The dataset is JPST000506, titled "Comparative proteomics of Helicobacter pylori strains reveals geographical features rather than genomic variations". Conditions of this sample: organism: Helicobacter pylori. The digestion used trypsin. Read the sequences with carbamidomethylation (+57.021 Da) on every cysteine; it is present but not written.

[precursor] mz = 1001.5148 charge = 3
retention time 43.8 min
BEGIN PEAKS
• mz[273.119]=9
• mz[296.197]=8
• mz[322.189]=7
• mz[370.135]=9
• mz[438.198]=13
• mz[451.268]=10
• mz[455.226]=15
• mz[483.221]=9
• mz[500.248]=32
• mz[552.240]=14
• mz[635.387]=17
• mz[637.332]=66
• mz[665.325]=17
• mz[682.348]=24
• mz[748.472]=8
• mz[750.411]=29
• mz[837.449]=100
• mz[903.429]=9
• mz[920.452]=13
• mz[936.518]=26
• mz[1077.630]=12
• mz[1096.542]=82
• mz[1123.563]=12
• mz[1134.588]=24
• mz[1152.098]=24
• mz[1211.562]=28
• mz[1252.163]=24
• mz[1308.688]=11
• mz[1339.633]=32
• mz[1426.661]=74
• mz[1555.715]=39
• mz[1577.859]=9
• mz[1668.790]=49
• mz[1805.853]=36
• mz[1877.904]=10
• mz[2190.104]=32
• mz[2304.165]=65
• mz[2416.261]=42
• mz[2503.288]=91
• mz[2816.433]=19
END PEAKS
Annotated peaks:
- 451.268: y_3+ +IYR
- 637.332: y_5+ +GE
- 750.411: y_6+ +I
- 837.449: y_7+ +S
- 936.518: y_8+ +V
- 1096.542: y_9+ +C
- 1211.562: y_10+ +D
- 1339.633: y_12+ +GA
- 1426.661: y_13+ +S
- 1555.715: y_14+ +E
- 1668.790: y_15+ +L
- 1805.853: y_16+ +H
- 903.429: y_16++
- 2190.104: y_20+
- 1152.098: y_21++ +L
- 2416.261: y_22+ +I
- 2503.288: y_23+ +S
- 1252.163: y_23++
- 1308.688: y_24++ +L
- 273.119: b_3+ +ANS
- 500.248: b_5+ +NL
- 370.135: b_4-NH3+
- 483.221: b_5-NH3+
- 682.348: b_7-H2O+
- 322.189: internal LAH
Hits:
  ANSNLSILSLLAHLESGADCVSIGEIYR, probability 99%
Modifications: only the fixed ones
Molecular formula: C129H212N36O44S
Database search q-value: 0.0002
Protein: Diaminopimelate decarboxylase (lysA, P56129)
Precursor neutral mass: 3001.523 Da
Order not shown by the fragments: A1-S3, S9-A12, G17-A18, G24-E25, I26-R28